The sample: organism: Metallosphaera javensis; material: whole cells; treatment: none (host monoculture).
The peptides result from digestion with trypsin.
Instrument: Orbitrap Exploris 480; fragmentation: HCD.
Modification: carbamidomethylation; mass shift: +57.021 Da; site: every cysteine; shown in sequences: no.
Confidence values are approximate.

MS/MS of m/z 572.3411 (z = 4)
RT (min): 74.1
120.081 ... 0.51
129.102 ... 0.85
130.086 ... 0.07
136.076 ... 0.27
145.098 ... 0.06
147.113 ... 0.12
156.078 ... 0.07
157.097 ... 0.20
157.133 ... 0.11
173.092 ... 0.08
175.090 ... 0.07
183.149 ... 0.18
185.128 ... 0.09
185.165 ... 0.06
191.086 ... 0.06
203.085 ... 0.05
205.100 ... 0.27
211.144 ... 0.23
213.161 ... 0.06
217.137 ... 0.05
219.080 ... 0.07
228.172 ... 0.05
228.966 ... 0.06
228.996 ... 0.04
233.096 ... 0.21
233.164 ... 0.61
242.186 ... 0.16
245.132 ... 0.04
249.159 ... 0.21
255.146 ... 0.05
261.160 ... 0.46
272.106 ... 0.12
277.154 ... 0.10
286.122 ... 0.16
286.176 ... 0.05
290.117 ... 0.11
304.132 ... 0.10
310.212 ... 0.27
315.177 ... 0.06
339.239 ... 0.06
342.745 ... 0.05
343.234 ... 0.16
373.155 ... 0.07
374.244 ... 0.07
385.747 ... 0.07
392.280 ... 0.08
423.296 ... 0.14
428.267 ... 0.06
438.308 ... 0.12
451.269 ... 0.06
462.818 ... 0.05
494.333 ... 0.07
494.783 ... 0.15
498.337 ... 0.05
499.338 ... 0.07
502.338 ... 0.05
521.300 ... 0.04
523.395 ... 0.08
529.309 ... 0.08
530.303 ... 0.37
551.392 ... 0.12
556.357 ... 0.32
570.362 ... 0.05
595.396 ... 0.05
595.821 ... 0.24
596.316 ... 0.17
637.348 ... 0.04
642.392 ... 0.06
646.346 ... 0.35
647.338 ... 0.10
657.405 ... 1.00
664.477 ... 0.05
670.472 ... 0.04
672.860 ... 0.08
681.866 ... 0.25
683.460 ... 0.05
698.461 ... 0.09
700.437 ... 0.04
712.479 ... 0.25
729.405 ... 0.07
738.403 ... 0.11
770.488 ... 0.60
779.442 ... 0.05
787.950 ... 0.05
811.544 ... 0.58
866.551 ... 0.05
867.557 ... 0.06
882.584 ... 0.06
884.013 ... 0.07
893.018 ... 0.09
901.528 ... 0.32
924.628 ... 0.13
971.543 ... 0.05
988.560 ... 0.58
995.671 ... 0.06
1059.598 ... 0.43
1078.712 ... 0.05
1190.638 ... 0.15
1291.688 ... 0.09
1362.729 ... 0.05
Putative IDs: unidentified